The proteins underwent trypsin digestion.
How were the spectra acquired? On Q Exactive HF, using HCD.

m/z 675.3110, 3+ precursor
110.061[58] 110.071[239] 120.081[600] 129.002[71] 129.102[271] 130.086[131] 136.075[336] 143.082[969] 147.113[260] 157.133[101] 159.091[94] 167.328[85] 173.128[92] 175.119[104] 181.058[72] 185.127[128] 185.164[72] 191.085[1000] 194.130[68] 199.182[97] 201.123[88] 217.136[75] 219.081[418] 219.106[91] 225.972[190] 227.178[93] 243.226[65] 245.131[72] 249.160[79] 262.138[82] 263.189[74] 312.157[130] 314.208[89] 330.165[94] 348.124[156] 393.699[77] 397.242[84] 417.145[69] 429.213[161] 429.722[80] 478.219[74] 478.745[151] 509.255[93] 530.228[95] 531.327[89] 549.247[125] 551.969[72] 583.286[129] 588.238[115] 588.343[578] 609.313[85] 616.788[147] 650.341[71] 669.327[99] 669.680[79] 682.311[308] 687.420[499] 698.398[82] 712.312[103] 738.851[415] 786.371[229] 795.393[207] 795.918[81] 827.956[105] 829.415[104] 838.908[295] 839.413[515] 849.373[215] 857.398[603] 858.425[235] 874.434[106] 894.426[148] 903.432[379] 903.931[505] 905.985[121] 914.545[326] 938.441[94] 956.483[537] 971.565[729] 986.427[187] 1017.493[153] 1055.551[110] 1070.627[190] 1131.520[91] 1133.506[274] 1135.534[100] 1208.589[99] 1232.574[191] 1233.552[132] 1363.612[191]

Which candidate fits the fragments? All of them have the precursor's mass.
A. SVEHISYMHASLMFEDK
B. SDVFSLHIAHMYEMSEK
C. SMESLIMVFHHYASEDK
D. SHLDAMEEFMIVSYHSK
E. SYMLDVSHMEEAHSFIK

C
Counting the matched b and y ions gives 3 for A, 3 for B, 18 for C, 2 for D and 1 for E.

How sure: 0.99
Explained peaks: 110.071 imm H, 120.081 imm F, 129.102 y1-18, 130.086 y1-17, 136.075 imm Y, 147.113 y1, 191.085 a2, 219.081 b2, 262.138 y2, 312.157 int. ESL-18, 314.208 int. SLI, 330.165 int. ESL, 348.124 b3, 417.145 b4-18, 478.219 y4, 530.228 b5-18, 549.247 y5, 616.788 y10^2, 682.311 y11^2, 712.312 y6, 738.851 y12^2, 795.393 y13^2, 838.908 y14^2, 839.413 y14^2+i, 849.373 y7, 894.426 y15-18^2, 903.432 y15^2, 903.931 y15^2+i, 986.427 y8, 1133.506 y9, 1232.574 y10, 1363.612 y11